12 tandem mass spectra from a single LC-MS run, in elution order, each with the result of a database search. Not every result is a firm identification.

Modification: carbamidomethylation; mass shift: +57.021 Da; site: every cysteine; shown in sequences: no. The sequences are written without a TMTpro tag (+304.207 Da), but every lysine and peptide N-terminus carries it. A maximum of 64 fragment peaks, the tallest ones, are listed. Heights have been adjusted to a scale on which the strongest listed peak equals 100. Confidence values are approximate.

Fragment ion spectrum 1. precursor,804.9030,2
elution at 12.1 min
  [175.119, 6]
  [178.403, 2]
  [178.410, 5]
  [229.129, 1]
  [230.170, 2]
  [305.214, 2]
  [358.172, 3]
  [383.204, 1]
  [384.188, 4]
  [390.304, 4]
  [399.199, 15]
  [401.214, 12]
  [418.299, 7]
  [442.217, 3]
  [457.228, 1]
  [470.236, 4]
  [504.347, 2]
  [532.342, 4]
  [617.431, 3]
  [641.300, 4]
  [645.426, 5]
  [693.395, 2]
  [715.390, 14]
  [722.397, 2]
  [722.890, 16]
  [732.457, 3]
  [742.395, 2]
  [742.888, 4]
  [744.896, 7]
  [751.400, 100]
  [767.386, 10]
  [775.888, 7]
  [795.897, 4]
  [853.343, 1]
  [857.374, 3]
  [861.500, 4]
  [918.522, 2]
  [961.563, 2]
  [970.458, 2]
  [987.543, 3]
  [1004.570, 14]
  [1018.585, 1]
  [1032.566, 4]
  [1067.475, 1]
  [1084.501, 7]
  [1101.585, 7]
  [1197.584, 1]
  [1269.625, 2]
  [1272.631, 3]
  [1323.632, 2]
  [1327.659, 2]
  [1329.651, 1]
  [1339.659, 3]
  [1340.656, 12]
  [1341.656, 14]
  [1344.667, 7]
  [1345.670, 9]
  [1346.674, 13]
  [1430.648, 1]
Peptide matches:
- INISEGNCP[Oxidation]ER [35%]
Fragment matches: y1 = 175.12; cleaved tag = 305.21; a1 = 390.30; y3-H2O = 399.20; b1 = 418.30; a2 = 504.35; b2 = 532.34; a3 = 617.43; b3 = 645.43; b4 = 732.46; precursor-H2O^2+ = 795.90; b5 = 861.50; b6 = 918.52; a7 = 1004.57; b7 = 1032.57

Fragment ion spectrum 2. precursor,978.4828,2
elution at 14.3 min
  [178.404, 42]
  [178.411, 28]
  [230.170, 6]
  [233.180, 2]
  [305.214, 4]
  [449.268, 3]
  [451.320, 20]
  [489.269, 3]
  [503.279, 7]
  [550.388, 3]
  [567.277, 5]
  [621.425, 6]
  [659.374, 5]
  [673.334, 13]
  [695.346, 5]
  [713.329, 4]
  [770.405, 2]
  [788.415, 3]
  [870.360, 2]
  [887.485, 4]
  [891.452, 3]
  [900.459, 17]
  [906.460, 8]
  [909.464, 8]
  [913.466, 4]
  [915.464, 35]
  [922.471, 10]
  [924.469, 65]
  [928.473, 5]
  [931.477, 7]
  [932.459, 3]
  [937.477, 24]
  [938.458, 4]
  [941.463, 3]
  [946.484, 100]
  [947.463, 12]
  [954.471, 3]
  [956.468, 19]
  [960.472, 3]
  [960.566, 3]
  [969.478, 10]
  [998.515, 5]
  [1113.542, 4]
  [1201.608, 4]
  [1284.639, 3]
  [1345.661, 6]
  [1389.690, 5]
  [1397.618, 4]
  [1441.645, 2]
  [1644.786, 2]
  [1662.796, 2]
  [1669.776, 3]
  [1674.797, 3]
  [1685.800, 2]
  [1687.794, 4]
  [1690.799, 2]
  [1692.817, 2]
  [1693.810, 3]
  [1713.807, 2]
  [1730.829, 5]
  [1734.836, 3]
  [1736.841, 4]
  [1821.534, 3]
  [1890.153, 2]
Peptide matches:
- M[Oxidation]DSTANEVEAVK and a calcium ion in place of two protons (+37.947 Da), position not fixed by the fragments [40%]
Fragment matches: cleaved tag = 305.21; y1 = 451.32; b2-CH4SO = 503.28; y2 = 550.39; b2 = 567.28; y3 = 621.43; y10^2+ = 695.35; y4-H2O = 770.41; y4 = 788.42; y5 = 887.49; precursor-CH4SO^2+ = 946.48; precursor-H2O^2+ = 969.48; y6-H2O = 998.52; y7-NH3 = 1113.54; y8 = 1201.61; y9-H2O = 1284.64; y10 = 1389.69; b11-CH4SO = 1441.65

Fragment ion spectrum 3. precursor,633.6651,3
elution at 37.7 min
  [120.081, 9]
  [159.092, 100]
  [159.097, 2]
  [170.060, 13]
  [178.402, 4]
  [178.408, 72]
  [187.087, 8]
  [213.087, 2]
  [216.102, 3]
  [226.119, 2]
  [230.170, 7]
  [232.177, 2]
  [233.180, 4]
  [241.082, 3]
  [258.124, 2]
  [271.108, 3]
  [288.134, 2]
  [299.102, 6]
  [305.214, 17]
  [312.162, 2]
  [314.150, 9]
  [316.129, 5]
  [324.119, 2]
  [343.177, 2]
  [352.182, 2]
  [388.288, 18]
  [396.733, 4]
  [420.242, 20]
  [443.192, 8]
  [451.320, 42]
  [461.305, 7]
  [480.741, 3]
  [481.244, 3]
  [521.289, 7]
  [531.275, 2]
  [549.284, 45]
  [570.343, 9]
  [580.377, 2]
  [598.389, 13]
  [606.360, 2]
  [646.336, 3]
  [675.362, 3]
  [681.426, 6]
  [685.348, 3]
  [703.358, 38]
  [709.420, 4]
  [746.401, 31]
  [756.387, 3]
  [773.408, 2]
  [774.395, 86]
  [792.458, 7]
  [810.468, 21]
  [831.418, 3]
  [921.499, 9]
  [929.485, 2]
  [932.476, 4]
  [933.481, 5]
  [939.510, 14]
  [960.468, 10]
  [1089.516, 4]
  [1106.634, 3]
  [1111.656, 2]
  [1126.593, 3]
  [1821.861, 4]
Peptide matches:
- DEPGAWEET[Dehydrated]FK [85%]
Mods: dehydration on T9 | Molecular formula: C75[13C]14H129N15[15N]4O26 | Precursor error: +1.4 ppm | Explained intensity: 71% | Protein's organism: Homo sapiens | Order taken from the database: none
Fragment matches: imm. F = 120.08; imm. W = 159.09; int(ET[Dehydrated]) = 213.09; int(PGA) = 226.12; int(AW) = 258.12; int(WE-CO) = 288.13; cleaved tag = 305.21; int(WE) = 316.13; y4-H2O^2+ = 396.73; b1 = 420.24; y1 = 451.32; a2 = 521.29; b2-H2O = 531.28; b2 = 549.28; y2-H2O = 580.38; y2 = 598.39; b3 = 646.34; a4 = 675.36; y3 = 681.43; b4-H2O = 685.35; b4 = 703.36; a5 = 746.40; b5-H2O = 756.39; b5 = 774.40; y4-H2O = 792.46; y4 = 810.47; y5-H2O = 921.50; a6 = 932.48; a6 isotope = 933.48; y5 = 939.51; b6 = 960.47; b7 = 1089.52

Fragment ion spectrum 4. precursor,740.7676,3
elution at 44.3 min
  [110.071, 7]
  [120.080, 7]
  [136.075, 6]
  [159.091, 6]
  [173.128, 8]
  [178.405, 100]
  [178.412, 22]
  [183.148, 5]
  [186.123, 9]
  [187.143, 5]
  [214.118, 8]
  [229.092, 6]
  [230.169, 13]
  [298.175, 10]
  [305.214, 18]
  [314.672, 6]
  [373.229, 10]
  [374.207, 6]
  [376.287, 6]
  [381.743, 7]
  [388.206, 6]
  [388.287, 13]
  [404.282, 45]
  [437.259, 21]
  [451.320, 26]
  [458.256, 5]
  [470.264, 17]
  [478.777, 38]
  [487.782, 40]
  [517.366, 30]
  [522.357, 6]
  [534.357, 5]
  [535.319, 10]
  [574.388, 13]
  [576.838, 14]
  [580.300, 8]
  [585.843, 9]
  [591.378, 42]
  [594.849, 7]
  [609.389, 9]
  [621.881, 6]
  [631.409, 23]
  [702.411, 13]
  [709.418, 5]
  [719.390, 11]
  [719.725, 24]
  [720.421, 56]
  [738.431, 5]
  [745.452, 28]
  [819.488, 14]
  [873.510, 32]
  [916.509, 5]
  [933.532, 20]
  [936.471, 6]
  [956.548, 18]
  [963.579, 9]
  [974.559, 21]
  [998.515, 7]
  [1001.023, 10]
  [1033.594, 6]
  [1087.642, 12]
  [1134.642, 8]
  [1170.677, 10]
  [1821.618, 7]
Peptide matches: not identified

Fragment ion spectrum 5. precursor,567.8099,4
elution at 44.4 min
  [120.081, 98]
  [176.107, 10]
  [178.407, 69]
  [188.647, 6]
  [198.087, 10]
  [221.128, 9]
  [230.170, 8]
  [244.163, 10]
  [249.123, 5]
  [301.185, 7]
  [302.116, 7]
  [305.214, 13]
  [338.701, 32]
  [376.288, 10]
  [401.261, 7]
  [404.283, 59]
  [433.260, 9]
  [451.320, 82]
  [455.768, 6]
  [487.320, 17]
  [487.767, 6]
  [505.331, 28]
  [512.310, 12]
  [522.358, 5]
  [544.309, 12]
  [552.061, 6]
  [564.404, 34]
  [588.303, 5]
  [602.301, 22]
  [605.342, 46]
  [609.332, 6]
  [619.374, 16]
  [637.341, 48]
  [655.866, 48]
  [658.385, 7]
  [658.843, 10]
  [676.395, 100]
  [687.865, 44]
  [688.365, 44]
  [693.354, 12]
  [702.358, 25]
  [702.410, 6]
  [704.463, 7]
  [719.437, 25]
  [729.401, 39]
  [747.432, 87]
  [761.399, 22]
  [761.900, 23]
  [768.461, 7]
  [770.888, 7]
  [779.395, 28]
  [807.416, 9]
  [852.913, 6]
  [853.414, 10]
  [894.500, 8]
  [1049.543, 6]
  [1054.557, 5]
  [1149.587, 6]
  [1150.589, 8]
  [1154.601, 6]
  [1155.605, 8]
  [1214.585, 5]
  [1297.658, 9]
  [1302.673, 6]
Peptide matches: no peptide assigned

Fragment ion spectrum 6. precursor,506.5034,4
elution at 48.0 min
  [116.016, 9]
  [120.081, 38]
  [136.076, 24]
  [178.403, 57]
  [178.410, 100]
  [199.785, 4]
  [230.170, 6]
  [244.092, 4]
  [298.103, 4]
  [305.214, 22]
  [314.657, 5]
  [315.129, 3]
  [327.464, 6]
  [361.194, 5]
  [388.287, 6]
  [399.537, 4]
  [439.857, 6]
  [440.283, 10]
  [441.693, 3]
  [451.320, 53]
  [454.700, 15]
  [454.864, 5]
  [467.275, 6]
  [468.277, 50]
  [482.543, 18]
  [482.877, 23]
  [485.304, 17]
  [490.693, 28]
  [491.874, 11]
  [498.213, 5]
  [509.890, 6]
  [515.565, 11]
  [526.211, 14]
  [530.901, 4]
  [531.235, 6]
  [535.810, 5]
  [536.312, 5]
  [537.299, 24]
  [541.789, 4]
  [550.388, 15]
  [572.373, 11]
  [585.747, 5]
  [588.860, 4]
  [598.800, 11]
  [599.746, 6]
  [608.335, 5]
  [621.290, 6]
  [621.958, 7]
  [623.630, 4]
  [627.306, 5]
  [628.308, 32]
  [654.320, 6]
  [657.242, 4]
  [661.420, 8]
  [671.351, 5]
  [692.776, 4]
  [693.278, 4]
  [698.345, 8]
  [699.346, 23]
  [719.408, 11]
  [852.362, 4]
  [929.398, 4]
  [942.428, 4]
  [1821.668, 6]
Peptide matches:
- YCAQDAFFQVK, carrying a calcium ion in place of two protons (+37.947 Da) at an undetermined site [90%]
Protein's organism: Homo sapiens
Fragment matches: imm. F = 120.08; imm. Y = 136.08; cleaved tag = 305.21; a1 = 440.28; y1 = 451.32; b1 = 468.28; y2 = 550.39; y7^2+ = 598.80; b2 = 628.31; y8-NH3^2+ = 654.32; y3-NH3 = 661.42; a3 = 671.35; y9^2+ = 698.35; b3 = 699.35

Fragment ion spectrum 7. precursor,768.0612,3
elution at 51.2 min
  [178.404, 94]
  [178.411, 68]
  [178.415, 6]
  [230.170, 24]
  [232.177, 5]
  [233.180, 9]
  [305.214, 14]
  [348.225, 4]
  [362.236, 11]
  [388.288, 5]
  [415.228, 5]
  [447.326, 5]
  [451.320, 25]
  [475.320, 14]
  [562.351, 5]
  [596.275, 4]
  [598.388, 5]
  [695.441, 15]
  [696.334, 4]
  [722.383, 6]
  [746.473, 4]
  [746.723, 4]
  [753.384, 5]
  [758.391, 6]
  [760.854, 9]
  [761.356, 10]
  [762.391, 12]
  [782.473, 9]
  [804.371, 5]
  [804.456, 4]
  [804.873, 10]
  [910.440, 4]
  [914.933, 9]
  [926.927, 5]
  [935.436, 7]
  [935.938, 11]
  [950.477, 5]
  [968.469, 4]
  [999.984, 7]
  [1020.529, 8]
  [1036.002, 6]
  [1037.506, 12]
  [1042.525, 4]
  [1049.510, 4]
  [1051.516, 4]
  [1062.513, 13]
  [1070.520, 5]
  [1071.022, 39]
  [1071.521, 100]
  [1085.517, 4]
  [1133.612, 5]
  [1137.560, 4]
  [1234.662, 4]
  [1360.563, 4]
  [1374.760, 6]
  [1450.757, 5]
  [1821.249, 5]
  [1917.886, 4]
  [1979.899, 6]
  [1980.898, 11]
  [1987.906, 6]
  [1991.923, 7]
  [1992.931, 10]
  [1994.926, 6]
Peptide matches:
- GISCMNTTLSESPFK plus a sodium ion in place of a proton (+21.982 Da), site not determined [90%]
Protein's organism: Homo sapiens
Fragment matches: cleaved tag = 305.21; y3^2+ = 348.23; b1 = 362.24; a2 = 447.33; y1 = 451.32; b2 = 475.32; b3 = 562.35; y2 = 598.39; y3 = 695.44; b4 = 722.38; precursor-NH3^3+ = 762.39; y4 = 782.47; y6 = 1020.53; y7 = 1133.61; y8 = 1234.66

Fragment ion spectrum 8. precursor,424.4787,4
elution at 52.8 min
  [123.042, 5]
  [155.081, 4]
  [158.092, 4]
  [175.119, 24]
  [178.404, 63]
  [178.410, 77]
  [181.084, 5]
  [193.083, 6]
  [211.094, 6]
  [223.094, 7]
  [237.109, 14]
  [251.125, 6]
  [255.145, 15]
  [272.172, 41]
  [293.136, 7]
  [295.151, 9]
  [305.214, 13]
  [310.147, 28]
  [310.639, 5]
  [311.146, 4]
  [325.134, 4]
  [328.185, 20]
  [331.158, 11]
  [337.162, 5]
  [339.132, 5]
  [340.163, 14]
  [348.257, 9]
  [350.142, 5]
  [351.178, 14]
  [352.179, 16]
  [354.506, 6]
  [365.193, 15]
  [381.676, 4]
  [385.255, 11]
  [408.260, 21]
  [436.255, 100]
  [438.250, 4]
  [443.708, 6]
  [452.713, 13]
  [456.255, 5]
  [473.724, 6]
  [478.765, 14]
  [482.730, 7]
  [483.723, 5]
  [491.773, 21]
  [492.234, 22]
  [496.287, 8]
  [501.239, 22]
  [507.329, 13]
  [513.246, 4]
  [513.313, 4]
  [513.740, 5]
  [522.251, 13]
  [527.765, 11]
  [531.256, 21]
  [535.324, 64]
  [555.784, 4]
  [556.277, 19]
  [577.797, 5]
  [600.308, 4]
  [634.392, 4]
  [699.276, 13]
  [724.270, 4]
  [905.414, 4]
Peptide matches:
- MVVPGLDGAQIPR with a calcium ion in place of two protons (+37.947 Da) (unlocalised) [90%]
Protein's organism: Homo sapiens
Fragment matches: y1-NH3 = 158.09; y1 = 175.12; y2-NH3 = 255.15; y2 = 272.17; cleaved tag = 305.21; y3 = 385.26; a1 = 408.26; b1 = 436.26; y9-H2O^2+ = 473.72; y9^2+ = 482.73; y4-NH3 = 496.29; a2 = 507.33; y4 = 513.31; y10-H2O^2+ = 522.25; y10^2+ = 531.26; b2 = 535.32; b3 = 634.39

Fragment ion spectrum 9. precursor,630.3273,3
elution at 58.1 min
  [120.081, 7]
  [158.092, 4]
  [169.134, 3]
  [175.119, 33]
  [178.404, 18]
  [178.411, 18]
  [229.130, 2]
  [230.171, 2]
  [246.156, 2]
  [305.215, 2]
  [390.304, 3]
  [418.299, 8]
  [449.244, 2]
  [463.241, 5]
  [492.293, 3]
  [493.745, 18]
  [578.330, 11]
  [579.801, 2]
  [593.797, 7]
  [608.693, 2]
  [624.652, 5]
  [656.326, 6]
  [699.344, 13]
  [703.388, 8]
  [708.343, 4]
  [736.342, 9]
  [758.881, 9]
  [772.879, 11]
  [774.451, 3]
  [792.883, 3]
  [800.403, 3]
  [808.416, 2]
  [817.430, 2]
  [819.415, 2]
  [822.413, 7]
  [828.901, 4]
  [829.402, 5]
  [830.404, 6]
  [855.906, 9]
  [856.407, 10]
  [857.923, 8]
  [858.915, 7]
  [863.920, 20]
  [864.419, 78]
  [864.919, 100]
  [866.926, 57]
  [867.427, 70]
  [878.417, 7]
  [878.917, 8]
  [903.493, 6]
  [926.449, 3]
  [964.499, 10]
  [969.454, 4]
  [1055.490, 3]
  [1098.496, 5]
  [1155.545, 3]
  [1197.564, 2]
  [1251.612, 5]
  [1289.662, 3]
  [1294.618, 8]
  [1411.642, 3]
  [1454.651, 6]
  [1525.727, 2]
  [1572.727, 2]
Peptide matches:
- ICPVEFNPNFVAR plus a sodium ion in place of a proton (+21.982 Da), site not determined [90%]
Protein's organism: Homo sapiens
Fragment matches: imm. F = 120.08; y1-NH3 = 158.09; y1 = 175.12; y2-NH3 = 229.13; y2 = 246.16; cleaved tag = 305.22; a1 = 390.30; b1 = 418.30; y4 = 492.29; b2 = 578.33; precursor-NH3^3+ = 624.65; y11^2+ = 656.33; y6 = 703.39; y12^2+ = 736.34; b4 = 774.45; y7-NH3 = 800.40; y7 = 817.43; y8 = 964.50; y9-NH3 = 1098.50; y10-NH3 = 1197.56; y11-NH3 = 1294.62; y12-NH3 = 1454.65

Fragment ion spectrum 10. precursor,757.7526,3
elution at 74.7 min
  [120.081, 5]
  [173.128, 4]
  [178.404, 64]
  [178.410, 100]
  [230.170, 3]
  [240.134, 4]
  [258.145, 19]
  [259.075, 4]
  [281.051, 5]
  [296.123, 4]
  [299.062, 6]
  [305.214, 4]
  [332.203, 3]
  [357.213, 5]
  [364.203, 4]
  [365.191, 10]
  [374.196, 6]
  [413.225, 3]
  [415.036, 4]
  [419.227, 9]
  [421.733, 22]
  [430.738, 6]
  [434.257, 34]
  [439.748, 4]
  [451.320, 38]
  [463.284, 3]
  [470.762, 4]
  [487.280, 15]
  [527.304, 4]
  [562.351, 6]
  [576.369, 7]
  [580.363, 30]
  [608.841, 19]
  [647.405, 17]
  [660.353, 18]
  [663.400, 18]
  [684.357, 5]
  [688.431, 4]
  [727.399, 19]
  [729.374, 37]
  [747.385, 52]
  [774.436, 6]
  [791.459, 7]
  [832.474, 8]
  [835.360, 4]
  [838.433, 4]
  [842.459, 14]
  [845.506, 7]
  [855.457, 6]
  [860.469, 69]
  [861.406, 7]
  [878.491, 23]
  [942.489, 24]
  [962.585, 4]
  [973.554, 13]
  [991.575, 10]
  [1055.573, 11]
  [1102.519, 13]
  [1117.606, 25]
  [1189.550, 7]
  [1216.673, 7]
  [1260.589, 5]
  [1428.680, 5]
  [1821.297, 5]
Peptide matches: unidentified

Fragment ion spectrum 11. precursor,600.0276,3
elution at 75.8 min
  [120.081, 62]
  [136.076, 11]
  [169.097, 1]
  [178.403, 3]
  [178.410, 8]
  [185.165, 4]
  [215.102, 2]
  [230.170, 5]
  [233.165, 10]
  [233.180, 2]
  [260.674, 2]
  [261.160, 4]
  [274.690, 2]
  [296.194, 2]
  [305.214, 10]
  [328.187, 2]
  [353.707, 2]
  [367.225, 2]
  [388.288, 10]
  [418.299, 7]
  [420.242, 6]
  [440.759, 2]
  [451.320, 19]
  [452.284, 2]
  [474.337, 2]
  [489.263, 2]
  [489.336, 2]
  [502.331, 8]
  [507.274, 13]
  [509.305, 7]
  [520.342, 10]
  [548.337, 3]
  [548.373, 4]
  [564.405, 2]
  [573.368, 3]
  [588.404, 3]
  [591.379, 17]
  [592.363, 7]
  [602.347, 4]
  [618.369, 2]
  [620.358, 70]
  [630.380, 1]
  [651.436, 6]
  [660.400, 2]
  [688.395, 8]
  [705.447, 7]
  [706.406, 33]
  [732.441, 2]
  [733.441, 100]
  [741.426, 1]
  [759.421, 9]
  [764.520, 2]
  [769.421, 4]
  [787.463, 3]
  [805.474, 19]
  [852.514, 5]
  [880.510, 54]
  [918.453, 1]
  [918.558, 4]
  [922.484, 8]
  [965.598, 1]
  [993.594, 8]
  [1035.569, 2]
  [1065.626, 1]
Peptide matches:
- DSLIFLVDAS[Dehydrated]K [90%]
Mods: dehydration on S10 | Molecular formula: C71[13C]14H138N14[15N]4O23 | Precursor error: +4.2 ppm | Explained intensity: 80% | Protein's organism: Homo sapiens | Order taken from the database: none
Fragment matches: imm. F = 120.08; int(VD) = 215.10; int(IF-CO) = 233.17; y2^2+ = 260.67; int(IF) = 261.16; y3^2+ = 296.19; cleaved tag = 305.21; int(LVD) = 328.19; y4^2+ = 353.71; b1 = 420.24; y1 = 451.32; b2-H2O = 489.26; y2-H2O = 502.33; b2 = 507.27; y2 = 520.34; y3-H2O = 573.37; y3 = 591.38; a3 = 592.36; b3-H2O = 602.35; b3 = 620.36; y4-H2O = 688.40; a4 = 705.45; y4 = 706.41; b4 = 733.44; y5-H2O = 787.46; y5 = 805.47; a5 = 852.51; b5 = 880.51; y6 = 918.56; a6 = 965.60; b6 = 993.59; y7 = 1065.63

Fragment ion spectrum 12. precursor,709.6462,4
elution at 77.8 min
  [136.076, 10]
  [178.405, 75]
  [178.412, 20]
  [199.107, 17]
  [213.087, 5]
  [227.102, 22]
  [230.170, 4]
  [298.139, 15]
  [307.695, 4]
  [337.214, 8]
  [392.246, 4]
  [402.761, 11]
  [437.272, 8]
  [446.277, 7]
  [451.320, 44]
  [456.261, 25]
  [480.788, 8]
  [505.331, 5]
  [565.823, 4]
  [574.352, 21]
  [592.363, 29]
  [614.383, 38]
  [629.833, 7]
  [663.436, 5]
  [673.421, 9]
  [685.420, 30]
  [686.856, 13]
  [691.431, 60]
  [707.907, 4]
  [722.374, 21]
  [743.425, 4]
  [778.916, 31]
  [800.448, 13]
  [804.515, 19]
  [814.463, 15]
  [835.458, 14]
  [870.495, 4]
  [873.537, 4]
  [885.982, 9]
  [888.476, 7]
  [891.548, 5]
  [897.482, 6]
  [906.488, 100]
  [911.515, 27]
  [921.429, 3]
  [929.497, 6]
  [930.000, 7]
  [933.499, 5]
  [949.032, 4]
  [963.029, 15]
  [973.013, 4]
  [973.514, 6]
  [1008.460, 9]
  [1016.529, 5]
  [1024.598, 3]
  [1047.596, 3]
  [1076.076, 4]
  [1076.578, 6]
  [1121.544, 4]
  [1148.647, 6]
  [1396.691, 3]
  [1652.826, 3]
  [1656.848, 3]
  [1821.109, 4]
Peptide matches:
- SLSVLSSSTIIANPDIPEAYK with a sodium ion in place of a proton (+21.982 Da); the site is not settled [90%]
Protein's organism: Homo sapiens
Fragment matches: imm. Y = 136.08; int(PE-CO) = 199.11; int(PE) = 227.10; int(PEA) = 298.14; y2^2+ = 307.70; b1 = 392.25; y1 = 451.32; y5^2+ = 456.26; b2 = 505.33; b3-H2O = 574.35; b3 = 592.36; y2 = 614.38; y8^2+ = 629.83; a4 = 663.44; b4-H2O = 673.42; y3 = 685.42; y9^2+ = 686.86; b4 = 691.43; y10^2+ = 722.37; y11^2+ = 778.92; b5 = 804.52; y4 = 814.46; y12^2+ = 835.46; b6-H2O = 873.54; y13^2+ = 885.98; b6 = 891.55; y5 = 911.52; y14^2+ = 929.50; y14^2+ isotope = 930.00; y15^2+ = 973.01; y15^2+ isotope = 973.51; y16^2+ = 1016.53; y6 = 1024.60; b8-H2O = 1047.60; b9-H2O = 1148.65

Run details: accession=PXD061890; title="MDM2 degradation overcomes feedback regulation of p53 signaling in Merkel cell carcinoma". The sample was taken from Homo sapiens. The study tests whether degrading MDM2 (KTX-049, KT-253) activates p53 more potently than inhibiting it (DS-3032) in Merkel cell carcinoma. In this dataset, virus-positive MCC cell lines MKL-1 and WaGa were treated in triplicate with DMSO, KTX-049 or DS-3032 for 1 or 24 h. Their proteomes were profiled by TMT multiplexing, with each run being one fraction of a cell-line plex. Cells lysed in 8 M urea/EPPS, reduced (TCEP), alkylated (iodoacetamide), methanol-chloroform precipitated, trypsin digested, TMT labelled and fractionated; analysed on Orbitrap Fusion Lumos. Proteolysis was carried out with trypsin. Note that the data were acquired on Orbitrap Fusion Lumos with HCD fragmentation.